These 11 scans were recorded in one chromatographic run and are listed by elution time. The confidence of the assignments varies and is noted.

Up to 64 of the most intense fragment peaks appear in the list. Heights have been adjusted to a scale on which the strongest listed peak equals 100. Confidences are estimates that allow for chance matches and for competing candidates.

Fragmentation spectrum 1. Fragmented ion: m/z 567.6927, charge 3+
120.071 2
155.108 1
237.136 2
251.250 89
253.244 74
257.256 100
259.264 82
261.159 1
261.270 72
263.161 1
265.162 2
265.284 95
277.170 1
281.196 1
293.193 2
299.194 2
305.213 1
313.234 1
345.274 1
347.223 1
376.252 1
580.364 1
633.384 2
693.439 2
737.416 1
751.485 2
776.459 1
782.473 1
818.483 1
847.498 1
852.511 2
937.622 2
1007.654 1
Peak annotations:
693.439  y3
580.364  y2
305.213  tag ion
376.252  b1
347.223  y3^2+
Peptide: (tmtpro)-AK(tmtpro)EALEK(tmtpro) (prob. 85%)

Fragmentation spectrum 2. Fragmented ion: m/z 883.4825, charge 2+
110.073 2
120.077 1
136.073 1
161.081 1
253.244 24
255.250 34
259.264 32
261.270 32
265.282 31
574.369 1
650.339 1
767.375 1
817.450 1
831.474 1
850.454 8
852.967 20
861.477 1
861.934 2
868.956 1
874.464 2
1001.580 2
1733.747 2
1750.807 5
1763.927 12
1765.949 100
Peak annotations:
1765.949  precursor
874.464  precursor-18^2+
767.375  b4
Peptide: (tmtpro)-EGFESISSSSK(tmtpro) (prob. 60%)

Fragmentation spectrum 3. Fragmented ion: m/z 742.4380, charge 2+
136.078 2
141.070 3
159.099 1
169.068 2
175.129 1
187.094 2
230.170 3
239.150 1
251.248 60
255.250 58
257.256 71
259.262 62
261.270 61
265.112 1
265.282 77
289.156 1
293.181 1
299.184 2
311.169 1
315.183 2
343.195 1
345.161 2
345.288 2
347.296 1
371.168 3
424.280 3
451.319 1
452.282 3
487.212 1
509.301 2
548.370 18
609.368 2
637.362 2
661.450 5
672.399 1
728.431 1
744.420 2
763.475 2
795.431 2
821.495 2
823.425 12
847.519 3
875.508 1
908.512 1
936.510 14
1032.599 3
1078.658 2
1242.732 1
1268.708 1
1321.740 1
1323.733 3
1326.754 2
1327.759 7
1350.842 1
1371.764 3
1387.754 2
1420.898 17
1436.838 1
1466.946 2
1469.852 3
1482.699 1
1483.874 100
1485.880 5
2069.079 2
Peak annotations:
1483.874  precursor
548.370  y2
936.510  b6
823.425  b5
661.450  y3
452.282  b1
847.519  y5
1032.599  y7
637.362  b3
609.368  a3
509.301  b2
795.431  a5
908.512  a6
451.319  y1
Peptide: (tmtpro)-FGQGELPK(tmtpro) (prob. 90%)

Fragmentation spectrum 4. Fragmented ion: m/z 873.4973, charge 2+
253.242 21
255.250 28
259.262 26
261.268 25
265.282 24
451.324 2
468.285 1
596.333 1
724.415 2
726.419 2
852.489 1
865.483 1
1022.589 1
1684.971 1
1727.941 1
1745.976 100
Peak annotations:
1745.976  precursor
451.324  y1
1022.589  y6
852.489  y4
596.333  b2
468.285  b1
Peptide: (tmtpro)-YQGAGLQC(cam)LK(tmtpro) (prob. 90%)

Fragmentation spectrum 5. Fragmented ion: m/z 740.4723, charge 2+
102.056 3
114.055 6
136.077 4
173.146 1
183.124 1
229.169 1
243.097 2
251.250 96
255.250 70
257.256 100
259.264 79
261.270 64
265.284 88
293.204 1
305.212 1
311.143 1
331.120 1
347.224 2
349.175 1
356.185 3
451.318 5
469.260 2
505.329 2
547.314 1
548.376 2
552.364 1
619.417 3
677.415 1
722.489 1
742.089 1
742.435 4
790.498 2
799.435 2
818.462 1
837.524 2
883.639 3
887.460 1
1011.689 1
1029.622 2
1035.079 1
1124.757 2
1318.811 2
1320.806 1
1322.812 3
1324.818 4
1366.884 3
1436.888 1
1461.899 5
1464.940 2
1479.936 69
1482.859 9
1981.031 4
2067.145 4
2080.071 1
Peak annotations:
1479.936  precursor
114.055  b1
451.318  y1
883.639  y2
102.056  imm. E
619.417  y5^2+
1366.884  y6
356.185  b3
1029.622  b6
469.260  b4
1124.757  y4
243.097  b2
305.212  tag ion
1011.689  y3
Peptide: (ac)-AELIQK(tmtpro)K(tmtpro) (prob. 55%) or (ac)-AEILQK(tmtpro)K(tmtpro) (prob. 30%)
I/L variants: identical fragment masses.

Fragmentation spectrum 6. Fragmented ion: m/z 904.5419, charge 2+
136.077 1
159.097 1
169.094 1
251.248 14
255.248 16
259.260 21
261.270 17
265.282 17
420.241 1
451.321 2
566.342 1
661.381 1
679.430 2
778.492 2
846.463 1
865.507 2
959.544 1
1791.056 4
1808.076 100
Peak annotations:
1808.076  precursor
679.430  y3
451.321  y1
778.492  y4
959.544  b6
661.381  b3
420.241  b1
846.463  b5
566.342  y2
Peptide: (tmtpro)-DIQGQLAVLDK(tmtpro) (prob. 90%)

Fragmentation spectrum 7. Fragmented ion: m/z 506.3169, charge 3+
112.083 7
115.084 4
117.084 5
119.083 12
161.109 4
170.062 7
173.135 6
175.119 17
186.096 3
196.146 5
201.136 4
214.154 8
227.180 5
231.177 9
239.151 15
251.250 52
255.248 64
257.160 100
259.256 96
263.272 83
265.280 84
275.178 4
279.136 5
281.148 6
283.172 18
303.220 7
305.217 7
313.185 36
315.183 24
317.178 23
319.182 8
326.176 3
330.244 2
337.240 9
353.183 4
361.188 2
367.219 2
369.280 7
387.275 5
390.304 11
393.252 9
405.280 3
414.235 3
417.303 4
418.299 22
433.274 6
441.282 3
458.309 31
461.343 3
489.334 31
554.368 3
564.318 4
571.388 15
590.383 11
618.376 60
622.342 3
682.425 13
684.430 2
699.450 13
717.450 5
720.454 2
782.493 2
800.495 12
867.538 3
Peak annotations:
257.160  y2-17
618.376  b3
313.185  internal QIA
489.334  b2
458.309  y4
418.299  b1
175.119  y1
571.388  y5
699.450  y6
682.425  y6-17
800.495  y7
390.304  a1
590.383  a3
305.217  tag ion
717.450  b4
387.275  y3
461.343  a2
441.282  y4-17
414.235  internal TQIA
554.368  y5-17
367.219  y10^3+
782.493  y7-18
Peptide: (tmtpro)-LAEVTQIAIVR (prob. 99%)

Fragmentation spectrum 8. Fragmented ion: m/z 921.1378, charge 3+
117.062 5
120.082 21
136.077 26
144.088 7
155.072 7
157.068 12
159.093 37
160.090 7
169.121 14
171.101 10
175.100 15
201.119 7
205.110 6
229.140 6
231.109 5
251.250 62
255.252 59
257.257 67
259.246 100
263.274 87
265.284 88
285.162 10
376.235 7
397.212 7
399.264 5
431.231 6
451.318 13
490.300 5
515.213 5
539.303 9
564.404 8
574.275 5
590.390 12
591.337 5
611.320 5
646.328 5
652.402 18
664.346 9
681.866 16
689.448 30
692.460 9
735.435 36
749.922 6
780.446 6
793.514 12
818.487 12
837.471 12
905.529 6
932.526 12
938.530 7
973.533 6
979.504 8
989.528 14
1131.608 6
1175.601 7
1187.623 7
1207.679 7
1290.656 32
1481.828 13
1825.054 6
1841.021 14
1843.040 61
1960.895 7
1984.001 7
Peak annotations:
1290.656  y14
689.448  b4
120.082  imm. F
818.487  b5
590.390  b3
664.346  y6
1175.601  y13-18
905.529  b6
646.328  y6-18
Peptide: (tmtpro)-ATLVESSSSGFTPSGAGASVSMIASR (prob. 60%)

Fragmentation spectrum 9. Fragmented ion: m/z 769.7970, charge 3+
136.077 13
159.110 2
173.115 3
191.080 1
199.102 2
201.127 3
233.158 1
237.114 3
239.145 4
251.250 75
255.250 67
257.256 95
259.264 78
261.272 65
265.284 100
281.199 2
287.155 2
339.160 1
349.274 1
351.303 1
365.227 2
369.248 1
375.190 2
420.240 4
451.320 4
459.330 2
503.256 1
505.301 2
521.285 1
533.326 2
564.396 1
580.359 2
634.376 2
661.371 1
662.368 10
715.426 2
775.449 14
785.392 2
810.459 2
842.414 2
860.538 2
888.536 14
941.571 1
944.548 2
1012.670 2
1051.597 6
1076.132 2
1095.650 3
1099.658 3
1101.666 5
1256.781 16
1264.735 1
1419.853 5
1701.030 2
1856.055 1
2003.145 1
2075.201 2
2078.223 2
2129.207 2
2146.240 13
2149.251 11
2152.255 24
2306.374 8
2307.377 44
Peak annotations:
2307.377  precursor
1256.781  y5
888.536  b5
775.449  b4
136.077  imm. Y
662.368  b3
1051.597  b6
1419.853  y6
420.240  b1
451.320  y1
580.359  y2
860.538  a5
533.326  b2
1012.670  y3
634.376  a3
Peptide: (tmtpro)-DIELLYPFK(tmtpro)EK(tmtpro) (prob. 90%)

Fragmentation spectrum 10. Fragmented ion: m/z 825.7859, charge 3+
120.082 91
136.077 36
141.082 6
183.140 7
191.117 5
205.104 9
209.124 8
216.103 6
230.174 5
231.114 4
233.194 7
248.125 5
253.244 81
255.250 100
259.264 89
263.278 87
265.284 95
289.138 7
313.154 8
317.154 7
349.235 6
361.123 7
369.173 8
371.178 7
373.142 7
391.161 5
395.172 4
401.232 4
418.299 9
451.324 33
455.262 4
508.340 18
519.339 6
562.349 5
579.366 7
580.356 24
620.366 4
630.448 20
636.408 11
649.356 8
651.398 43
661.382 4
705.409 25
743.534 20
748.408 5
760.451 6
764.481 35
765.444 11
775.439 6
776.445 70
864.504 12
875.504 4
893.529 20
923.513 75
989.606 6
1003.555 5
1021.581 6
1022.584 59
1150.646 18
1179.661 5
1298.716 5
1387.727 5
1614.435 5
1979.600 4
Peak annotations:
136.077  imm. Y
451.324  y1
743.534  b4
630.448  b3
508.340  y2
864.504  y5
636.408  y3
765.444  y4
418.299  b1
989.606  b6
748.408  y4-17
1179.661  y8
Peptide: (tmtpro)-IIVIMDSYGSDLVEQGK(tmtpro) (prob. 90%)
Likely co-fragmented peptide: (tmtpro)-ITGEAFVQFASQELAEK(tmtpro) (3+), giving y3 651.398, b4 705.409, y4 764.481, b5 776.445, y5 893.529, b6 923.513, y6 1021.581, b7 1022.584, b8 1150.646

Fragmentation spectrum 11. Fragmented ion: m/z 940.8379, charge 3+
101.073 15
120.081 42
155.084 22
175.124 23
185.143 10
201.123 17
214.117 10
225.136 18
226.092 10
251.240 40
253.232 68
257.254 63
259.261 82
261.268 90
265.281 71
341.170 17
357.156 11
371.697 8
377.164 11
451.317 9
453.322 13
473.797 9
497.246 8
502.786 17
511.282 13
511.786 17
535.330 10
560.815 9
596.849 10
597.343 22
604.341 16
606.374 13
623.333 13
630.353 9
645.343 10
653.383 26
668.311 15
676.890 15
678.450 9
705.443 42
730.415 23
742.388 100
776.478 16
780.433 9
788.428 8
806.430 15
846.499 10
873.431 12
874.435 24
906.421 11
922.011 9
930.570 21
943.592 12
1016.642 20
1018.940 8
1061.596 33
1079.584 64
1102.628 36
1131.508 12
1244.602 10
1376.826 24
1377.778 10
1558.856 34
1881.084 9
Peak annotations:
742.388  y6
1079.584  b8
705.443  b4
120.081  imm. F
1061.596  b8-18
776.478  b5
606.374  b3
873.431  y7
1131.508  y9
645.343  y5
1244.602  y10
371.697  y6^2+
Peptide: (tmtpro)-LSTVASTDILATVLEEMPPFPER (prob. 90%)

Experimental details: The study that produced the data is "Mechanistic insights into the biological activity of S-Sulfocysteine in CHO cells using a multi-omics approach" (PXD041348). Species: Cricetulus griseus. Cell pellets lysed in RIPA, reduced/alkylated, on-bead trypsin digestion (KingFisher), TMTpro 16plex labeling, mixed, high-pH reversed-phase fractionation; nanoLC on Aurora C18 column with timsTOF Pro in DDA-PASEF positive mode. Sample details: run type: fraction series; strain: CHO-K1 GS; material: cells; extract: tryptic peptides, high pH reversed-phase fraction; fraction: fraction 3. Proteolytic enzyme: trypsin. Instrument for these spectra: timsTOF Pro.